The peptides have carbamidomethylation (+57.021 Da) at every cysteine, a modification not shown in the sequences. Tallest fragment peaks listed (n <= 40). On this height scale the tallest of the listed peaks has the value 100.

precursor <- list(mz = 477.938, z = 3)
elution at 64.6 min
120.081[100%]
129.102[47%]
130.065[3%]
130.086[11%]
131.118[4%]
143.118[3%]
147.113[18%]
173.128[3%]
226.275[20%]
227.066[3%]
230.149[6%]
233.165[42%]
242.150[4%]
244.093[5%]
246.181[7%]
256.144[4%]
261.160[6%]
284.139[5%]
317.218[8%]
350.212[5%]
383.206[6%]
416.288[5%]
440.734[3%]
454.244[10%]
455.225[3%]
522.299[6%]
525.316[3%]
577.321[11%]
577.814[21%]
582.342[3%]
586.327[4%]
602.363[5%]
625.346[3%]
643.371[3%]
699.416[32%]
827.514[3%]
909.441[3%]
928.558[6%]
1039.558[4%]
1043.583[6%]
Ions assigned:
147.11 → y_1 +K
246.18 → y_2 +V
317.22 → y_3 +A
416.29 → y_4 +V
602.36 → y_5 +W
699.42 → y_6 +P
350.21 → y_6²⁺
827.51 → y_7 +K
928.56 → y_8 +T
1043.58 → y_9 +D
522.30 → y_9²⁺
586.33 → y_10²⁺ +Q
261.16 → b_2 +FL
129.10 → y_1-H2O
130.09 → y_1-NH3
577.32 → y_10-H2O²⁺
577.81 → y_10-NH3²⁺
233.17 → a_2
230.15 → int(TK)
242.15 → int(LQ)
244.09 → int(QD)
256.14 → int(PW-CO)
284.14 → int(PW)
383.21 → int(PWV)
454.24 → int(PWVA)
120.08 → immonium F
Hits: {"FLQDTKPWVAVK": "almost certain"}
Formula: C69H106N16O17 | Cleavages seen: 10 of 11 | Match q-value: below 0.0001 | Order not shown by the fragments: F1-L2

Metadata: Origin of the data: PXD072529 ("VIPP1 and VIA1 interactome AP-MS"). Organisms in this study: Synechocystis sp. PCC 6803 and Chlamydomonas reinhardtii. Recorded for this sample: extract: co-immunoprecipitation eluate, in-gel trypsin digest. Enzymatic digestion was performed using trypsin. Which fragmentation method? HCD.